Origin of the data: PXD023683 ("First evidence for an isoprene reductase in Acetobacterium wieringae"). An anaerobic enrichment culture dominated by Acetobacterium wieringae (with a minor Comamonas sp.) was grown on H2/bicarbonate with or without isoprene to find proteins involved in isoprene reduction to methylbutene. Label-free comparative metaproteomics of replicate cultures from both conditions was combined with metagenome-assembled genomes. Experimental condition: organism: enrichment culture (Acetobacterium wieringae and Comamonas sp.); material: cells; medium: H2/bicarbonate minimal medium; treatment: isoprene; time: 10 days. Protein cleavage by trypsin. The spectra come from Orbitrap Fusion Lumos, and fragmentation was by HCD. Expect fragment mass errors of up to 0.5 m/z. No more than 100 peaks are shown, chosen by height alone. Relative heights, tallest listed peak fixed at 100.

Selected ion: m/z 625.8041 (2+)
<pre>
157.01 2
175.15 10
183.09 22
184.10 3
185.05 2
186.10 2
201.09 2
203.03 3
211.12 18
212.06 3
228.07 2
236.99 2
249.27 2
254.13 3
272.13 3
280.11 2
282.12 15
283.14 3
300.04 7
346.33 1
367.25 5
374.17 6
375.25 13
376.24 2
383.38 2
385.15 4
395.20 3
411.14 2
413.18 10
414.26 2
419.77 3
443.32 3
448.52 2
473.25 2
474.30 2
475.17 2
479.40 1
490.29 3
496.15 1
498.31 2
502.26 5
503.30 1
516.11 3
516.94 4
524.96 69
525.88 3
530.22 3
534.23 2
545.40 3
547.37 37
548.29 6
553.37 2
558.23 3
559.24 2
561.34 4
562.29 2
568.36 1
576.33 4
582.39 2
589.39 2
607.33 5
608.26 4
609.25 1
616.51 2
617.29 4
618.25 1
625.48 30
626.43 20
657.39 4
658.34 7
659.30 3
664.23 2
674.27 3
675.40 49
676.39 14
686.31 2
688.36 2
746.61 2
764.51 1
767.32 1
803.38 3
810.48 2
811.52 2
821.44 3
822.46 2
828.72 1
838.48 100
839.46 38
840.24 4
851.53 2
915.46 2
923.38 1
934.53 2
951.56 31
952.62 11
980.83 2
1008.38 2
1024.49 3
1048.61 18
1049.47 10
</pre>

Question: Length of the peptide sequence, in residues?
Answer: Length: 11 residues.

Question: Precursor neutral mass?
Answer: With 1.00728 as the proton mass, (m/z − 1.00728) × 2 = 1249.594 Da.

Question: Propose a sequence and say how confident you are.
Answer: DSPLYQGDSIR
Probability: 99%
Other candidates: -

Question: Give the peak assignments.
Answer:
- y1+ or a2+, 175.15
- b2+, 203.03
- a3+, 272.13
- b3-H2O+, 282.12
- y3+, 375.25
- y3+ isotope, 376.24
- b4-H2O+, 395.20
- b4+, 413.18
- b4+ isotope, 414.26
- y7++, 419.77
- y4+, 490.29
- y9++, 524.96
- y5+, 547.37
- b5-H2O+, 558.23
- b5+, 576.33
- y6-H2O+, 657.39
- y6-NH3+, 658.34
- y6-NH3+ isotope, 659.30
- y6+, 675.40
- y6+ isotope, 676.39
- y7-NH3+, 821.44
- y7-NH3+ isotope, 822.46
- y7+, 838.48
- y7+ isotope, 839.46
- y8+, 951.56
- y8+ isotope, 952.62
- y9+, 1048.61
- y9+ isotope, 1049.47

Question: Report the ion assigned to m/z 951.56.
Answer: For m/z 951.56, the assignment is y8+: the last 8 residues (LYQGDSIR), charge 1+.